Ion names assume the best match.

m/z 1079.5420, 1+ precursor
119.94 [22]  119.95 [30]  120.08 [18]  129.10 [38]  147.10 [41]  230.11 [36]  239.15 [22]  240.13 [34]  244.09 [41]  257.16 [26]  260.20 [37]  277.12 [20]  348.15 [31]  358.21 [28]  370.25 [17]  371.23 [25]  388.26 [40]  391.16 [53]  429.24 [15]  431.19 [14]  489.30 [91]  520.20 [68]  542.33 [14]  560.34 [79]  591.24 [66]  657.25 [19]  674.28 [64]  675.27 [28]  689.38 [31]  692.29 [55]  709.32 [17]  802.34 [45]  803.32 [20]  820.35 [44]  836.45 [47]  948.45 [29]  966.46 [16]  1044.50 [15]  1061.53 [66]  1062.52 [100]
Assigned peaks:
260.20,y2+
388.26,y3+
489.30,y4+
560.34,y5+
689.38,y6+
836.45,y7+
244.09,b2+
391.16,b3+
520.20,b4+
591.24,b5+
692.29,b6+
820.35,b7+
948.45,b8+
370.25,y3-H2O+
542.33,y5-H2O+
674.28,b6-H2O+
675.27,b6-NH3+
802.34,b7-H2O+
803.32,b7-NH3+
1061.53,p-H2O+
1062.52,p-NH3+
230.11,int(TQ)
257.16,int(QK)
277.12,int(EF)
348.15,int(FEA)
358.21,int(TQK)
429.24,int(ATQK)
120.08,imm(F)
Peptide matches:
1. NEFEATQKL | 99%
Mods: none; Calculated mass: 1078.5295 Da; Precursor error: +4.8 ppm; Intensity explained: 80%; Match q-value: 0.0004; Taxon: Homo sapiens; Measured neutral mass: 1078.535 Da; Order not shown by the fragments: N1-E2

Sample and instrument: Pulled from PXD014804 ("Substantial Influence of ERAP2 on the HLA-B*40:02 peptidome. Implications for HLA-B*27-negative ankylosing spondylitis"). The material is from Homo sapiens. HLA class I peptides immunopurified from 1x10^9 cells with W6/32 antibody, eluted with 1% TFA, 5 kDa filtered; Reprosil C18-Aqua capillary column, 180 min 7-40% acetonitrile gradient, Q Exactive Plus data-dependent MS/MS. Recorded for this sample: strain: HMy2.C1R transfected with HLA-B*40:02; material: B lymphoblastoid cells; extract: HLA class I-bound peptides (W6/32 immunoaffinity, acid elution). Sample preparation did not include digestion with a protease. Fragmentation was done with HCD.